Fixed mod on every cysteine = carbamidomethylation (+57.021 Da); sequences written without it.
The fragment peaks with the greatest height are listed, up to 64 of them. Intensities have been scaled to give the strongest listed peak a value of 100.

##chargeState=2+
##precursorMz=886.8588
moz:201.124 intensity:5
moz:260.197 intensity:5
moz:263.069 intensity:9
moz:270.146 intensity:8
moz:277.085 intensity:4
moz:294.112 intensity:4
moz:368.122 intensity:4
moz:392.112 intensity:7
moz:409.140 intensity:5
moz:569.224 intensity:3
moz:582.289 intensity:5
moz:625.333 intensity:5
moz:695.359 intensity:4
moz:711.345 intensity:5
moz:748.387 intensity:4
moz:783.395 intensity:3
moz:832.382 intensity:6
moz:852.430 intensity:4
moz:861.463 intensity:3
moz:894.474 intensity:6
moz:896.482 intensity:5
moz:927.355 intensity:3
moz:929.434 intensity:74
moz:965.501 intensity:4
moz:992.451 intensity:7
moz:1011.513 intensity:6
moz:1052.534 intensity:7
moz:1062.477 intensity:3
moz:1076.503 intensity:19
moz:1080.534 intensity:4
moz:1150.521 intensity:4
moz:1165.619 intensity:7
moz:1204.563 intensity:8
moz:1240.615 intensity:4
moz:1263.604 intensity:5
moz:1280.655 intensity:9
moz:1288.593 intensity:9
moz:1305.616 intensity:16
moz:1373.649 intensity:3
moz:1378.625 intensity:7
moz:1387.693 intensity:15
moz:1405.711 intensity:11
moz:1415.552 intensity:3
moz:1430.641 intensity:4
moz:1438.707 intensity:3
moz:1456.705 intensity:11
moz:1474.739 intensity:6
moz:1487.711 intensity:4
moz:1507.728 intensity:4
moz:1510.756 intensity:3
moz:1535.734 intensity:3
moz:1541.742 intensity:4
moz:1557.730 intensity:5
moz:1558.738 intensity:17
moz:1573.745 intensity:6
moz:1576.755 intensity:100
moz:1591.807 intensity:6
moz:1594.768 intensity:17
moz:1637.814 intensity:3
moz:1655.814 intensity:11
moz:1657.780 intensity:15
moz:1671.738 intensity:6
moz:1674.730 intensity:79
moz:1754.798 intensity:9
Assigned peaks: 260.20 (y2), 748.39 (y7), 861.46 (y8), 1507.73 (y13-98), 927.36 (b7-98), 1415.55 (b12-98)
Assignment: S(ph)RCNS(ph)FIENSSALK
Posterior probability: 0.90
Chemical formula: C66H111N21O30P2S
Monoisotopic mass: 1771.7002 Da
Explained intensity: 3%
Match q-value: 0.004
Source protein: Rho family-interacting cell polarization regulator 2 (RIPOR2, Q9Y4F9)
Protein positions: 33-46
Protein's organism: Homo sapiens
Order not fixed by the main ion series: S1-F6, E8-A12, L13-K14

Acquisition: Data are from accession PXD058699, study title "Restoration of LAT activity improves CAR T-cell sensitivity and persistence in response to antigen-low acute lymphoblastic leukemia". The sample originates from Homo sapiens. Protein digestion was performed with trypsin. MS/MS acquired on Q Exactive HF-X. Processing: isotope clusters collapsed and converted to charge 1; other peaks left as measured.